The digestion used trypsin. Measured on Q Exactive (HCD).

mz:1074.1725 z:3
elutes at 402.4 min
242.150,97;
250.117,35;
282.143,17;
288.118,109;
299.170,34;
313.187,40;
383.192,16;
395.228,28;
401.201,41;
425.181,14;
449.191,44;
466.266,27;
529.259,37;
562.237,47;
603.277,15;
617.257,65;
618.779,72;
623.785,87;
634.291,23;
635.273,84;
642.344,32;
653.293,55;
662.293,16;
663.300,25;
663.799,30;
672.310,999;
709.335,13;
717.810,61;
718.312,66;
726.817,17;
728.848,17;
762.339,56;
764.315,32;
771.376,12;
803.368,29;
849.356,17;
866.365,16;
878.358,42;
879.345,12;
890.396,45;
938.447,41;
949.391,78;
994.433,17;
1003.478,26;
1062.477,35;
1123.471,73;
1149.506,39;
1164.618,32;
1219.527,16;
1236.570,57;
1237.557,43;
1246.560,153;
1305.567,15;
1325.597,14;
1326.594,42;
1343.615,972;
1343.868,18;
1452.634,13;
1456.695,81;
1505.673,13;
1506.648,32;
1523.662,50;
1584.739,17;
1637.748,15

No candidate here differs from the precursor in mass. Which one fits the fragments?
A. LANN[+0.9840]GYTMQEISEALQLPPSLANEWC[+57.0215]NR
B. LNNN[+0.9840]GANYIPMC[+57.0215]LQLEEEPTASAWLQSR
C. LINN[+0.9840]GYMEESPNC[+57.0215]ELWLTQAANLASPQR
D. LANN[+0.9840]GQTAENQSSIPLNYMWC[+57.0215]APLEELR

A fits best. The counts of b and y ions that match are 22 for A, 0 for B, 0 for C and 2 for D.

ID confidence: fairly confident
Fragment ions: internal LQ 242.150, b3-NH3 282.143, internal SEA 288.118, b3 299.170, internal ALQ 313.187, internal LPPS 395.228, internal ISEA 401.201, y3 449.191, internal PPSLA 466.266, b6-NH3 617.257, y10++ 623.785, b6 634.291, y4 635.273, y11-H2O++ 663.300, y11-NH3++ 663.799, y11++ 672.310, b7-NH3 718.312, y12++ 728.848, y5 764.315, b8 866.365, y6 878.358, y7 949.391, b9 994.433, y8 1062.477, b10 1123.471, y9 1149.506, b11-NH3 1219.527, b11 1236.570, y10 1246.560, b12-H2O 1305.567, y11-H2O 1325.597, y11-NH3 1326.594, y11 1343.615, b13 1452.634, y12 1456.695, b14-H2O 1505.673, b14-NH3 1506.648, b14 1523.662, y13 1584.739